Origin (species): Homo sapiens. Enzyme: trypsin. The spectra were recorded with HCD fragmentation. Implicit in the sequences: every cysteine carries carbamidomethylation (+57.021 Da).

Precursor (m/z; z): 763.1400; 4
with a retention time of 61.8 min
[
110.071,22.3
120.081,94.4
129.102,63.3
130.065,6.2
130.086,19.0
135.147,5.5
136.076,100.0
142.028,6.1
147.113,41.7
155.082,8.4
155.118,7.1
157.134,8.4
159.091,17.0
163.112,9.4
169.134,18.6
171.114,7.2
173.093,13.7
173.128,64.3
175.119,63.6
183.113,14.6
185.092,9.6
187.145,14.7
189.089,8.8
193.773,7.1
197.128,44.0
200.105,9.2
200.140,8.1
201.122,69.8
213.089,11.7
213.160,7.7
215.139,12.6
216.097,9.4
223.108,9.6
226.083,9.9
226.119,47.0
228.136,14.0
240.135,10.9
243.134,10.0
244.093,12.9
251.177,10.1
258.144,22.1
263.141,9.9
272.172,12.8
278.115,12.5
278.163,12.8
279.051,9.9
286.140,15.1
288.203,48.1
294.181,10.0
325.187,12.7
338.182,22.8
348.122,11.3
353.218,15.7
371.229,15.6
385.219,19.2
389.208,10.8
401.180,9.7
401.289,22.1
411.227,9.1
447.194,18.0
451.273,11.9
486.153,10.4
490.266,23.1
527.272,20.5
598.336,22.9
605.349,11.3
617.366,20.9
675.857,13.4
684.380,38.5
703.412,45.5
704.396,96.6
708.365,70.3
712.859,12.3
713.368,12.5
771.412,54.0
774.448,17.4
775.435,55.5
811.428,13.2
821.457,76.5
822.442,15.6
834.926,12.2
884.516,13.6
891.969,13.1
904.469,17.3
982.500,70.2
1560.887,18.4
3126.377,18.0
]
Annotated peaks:
- 175.119: y1+
- 288.203: y2+
- 401.289: y3+
- 617.366: y5+
- 704.396: y6+
- 775.435: y7+
- 904.469: y8+
- 385.219: b3+
- 708.365: b6+
- 821.457: b7+
- 411.227: b7++
- 834.926: b14++
- 120.081: b2-NH3++
- 110.071: immonium H
- 136.076: immonium Y
- 159.091: immonium W
Assignment: RVEPPELPADLQHWISYNEASSQ[Deamidated]LLR
Assignment confidence: strong
Chemical formula: C136H209N37O43 | Calculated monoisotopic mass: 3048.5305 Da | Bonds covered: 11 of 25 | Protein's organism: Homo sapiens | Neutral mass: 3048.531 Da | Order taken from the database: R1-E3, P4-E6, P8-W14, I15-N18, S22-Q23